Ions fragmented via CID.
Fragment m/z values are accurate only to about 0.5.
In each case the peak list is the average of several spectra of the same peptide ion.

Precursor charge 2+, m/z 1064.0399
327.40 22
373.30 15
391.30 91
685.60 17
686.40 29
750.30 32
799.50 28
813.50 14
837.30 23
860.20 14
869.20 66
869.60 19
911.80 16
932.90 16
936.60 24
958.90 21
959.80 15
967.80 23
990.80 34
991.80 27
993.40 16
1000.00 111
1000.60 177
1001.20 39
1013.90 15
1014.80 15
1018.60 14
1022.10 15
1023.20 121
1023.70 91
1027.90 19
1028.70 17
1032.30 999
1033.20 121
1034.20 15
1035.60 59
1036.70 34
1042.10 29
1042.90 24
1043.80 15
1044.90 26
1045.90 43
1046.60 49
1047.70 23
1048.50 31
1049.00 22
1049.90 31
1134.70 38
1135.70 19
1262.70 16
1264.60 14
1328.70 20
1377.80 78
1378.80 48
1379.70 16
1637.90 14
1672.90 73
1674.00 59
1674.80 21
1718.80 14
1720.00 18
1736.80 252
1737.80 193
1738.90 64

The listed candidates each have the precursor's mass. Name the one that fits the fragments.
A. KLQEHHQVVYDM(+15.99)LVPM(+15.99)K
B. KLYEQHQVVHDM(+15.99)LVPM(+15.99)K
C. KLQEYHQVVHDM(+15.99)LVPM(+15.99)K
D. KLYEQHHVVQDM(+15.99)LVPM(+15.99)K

Select D (KLYEQHHVVQDM(+15.99)LVPM(+15.99)K).

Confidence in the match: 99%
Peak assignments: 373.30 is y3-H2O, 391.30 is y3, 799.50 is b6, 869.20 is b14(2+), 936.60 is b7, 1000.00 is y16(2+), 1018.60 is b8-NH3, 1035.60 is b8, 1036.70 is b8+i, 1134.70 is b9, 1135.70 is b9+i, 1262.70 is b10, 1328.70 is y11, 1377.80 is b11, 1378.80 is b11+i, 1637.90 is b13, 1736.80 is b14, 1737.80 is b14+i